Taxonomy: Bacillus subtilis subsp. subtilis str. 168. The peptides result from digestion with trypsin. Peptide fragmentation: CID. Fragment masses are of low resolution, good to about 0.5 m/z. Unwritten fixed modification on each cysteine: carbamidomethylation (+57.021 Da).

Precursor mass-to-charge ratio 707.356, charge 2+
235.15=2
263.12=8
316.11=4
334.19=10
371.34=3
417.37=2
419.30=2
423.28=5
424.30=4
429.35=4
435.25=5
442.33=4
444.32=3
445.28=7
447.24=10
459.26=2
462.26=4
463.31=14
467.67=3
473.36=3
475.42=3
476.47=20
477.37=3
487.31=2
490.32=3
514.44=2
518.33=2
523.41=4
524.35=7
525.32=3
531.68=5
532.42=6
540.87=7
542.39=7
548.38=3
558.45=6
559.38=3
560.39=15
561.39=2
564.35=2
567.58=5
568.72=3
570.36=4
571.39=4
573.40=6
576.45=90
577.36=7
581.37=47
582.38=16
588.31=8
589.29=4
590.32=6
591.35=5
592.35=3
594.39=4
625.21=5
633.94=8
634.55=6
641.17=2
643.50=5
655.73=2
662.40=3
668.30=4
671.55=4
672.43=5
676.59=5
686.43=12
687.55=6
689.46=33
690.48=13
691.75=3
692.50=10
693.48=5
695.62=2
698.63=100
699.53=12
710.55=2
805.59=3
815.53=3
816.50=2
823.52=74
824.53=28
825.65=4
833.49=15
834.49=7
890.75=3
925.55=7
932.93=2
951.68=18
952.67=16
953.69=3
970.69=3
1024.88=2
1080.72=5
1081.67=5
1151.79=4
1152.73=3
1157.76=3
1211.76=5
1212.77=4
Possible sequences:
1. FDAEKLEGTFTR [high, 99%]
Modifications: none
Molecular formula: C63H96N16O21
Calculated monoisotopic mass: 1412.6936 Da
Bonds covered: 8 of 11
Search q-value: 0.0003
Taxon: Bacillus subtilis
Observed mass: 1412.697 Da
Annotated peaks: a2 235.15, b2 263.12, b3-H2O 316.11, b3 334.19, y3 423.28, a4 435.25, b4-H2O 445.28, b4 463.31, y8^2+ 476.47, y4 524.35, y5-NH3 564.35, b5-H2O 573.40, y10^2+ 576.45, y5 581.37, y5 isotope 582.38, b5 591.35, y11^2+ 633.94, b6-H2O 686.43, b6-H2O isotope 687.55, y6-H2O 692.50, precursor-H2O^2+ 698.63, b7-H2O 815.53, y7 823.52, y7 isotope 824.53, b7 833.49, b7 isotope 834.49, y8 951.68, y9 1080.72